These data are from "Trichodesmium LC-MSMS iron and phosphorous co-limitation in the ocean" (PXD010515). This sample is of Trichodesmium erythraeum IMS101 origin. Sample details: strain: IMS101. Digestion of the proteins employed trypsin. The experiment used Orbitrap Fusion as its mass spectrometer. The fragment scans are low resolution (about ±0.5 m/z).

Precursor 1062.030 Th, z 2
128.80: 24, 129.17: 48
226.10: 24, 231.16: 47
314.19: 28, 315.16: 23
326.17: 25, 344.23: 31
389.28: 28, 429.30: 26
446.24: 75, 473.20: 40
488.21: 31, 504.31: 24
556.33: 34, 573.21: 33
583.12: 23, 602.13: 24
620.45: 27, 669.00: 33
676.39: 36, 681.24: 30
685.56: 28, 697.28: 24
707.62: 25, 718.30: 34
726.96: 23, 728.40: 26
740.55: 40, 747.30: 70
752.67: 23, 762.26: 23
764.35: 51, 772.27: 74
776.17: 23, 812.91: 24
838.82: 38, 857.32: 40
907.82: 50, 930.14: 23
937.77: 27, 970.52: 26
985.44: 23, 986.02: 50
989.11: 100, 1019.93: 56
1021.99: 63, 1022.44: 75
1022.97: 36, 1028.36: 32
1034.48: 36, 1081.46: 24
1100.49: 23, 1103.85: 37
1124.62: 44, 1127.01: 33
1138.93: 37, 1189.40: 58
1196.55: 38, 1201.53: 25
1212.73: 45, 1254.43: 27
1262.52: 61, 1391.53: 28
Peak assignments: 129.17 = y1-H2O, 389.28 = y3 or b3, 429.30 = y4-NH3, 446.24 = y4, 504.31 = b4, 602.13 = b5-NH3, 676.39 = y6, 747.30 = y7, 989.11 = b18^2 or y18-H2O^2, 1034.48 = y10, 1262.52 = y12, 1391.53 = y13
Call: KIFDDLEDIDTAATEGNKK (secure)
Theoretical neutral mass: 2122.0430 Da | Bond coverage: 7 of 18 | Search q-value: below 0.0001 | Protein match: Photosystem II protein PsbQ (Tery_1794, Q114M1) | Protein's organism: Trichodesmium erythraeum | Neutral mass: 2122.045 Da | Stretches of unproven order: K1-D4, D5-L6, D8-I9, D10-A12, T14-E15, G16-K19